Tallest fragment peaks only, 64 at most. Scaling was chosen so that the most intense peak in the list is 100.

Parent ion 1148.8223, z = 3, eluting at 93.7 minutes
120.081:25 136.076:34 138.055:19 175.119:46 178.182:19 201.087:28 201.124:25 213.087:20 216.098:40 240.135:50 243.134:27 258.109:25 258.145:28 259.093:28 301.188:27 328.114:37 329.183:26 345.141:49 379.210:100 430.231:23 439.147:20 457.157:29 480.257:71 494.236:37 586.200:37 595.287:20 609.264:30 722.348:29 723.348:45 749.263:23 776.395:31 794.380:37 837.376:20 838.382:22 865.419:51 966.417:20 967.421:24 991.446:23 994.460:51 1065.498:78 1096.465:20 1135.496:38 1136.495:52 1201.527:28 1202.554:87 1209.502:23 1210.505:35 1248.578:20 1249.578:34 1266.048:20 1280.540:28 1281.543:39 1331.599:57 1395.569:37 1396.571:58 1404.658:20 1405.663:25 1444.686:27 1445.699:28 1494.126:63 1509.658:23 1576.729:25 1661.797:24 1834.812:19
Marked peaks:
175.12 y1 +R
480.26 y4 +FAS
595.29 y5 +D
723.35 y6 +Q
794.38 y7 +A
865.42 y8 +A
994.46 y9 +E
1065.50 y10 +A
1202.55 y11 +H
1331.60 y12 +E
1444.69 y13 +L
1201.53 y20 2+
1266.05 y21 2+ +E
1494.13 y25 2+
201.12 b2 +LS
258.15 b3 +G
329.18 b4 +A
240.14 b3-H2O
301.19 a4
216.10 internal SGA
258.11 internal GAE
328.11 internal PDD
345.14 internal SGAE
457.16 internal EPDD
586.20 internal PDDEE
749.26 internal PDDEEY
120.08 immonium F
136.08 immonium Y
1445.70 y13 isotope
Peptide: LSGAEPDDEEYQ(deam)EFEEMLEHAEAAQDFASR
Probability: 45%
Also possible: something else - 55%
Precursor neutral mass: 3443.445 Da

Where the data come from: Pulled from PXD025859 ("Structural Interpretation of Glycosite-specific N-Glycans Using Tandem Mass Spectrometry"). Proteins were subjected to digestion with trypsin. Mass spectrometer Orbitrap Fusion Lumos, fragmentation HCD.